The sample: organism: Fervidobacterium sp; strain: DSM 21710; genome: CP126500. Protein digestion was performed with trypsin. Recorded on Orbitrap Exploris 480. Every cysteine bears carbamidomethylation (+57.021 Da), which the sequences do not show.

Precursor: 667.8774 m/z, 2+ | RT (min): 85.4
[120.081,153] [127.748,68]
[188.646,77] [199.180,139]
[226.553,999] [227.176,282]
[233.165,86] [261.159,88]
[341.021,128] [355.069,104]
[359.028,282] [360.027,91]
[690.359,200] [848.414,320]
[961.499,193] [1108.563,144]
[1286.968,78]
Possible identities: {"ILFLGTPEFAAR": "90%"}
Modified residues: none
Monoisotopic mass: 1333.7394 Da
Intensity explained: 44%
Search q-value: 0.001
Peak assignments: 690.359 [y6], 848.414 [y8], 961.499 [y9], 1108.563 [y10], 227.176 [b2], 199.180 [a2], 261.159 [internal LF], 120.081 [imm. F]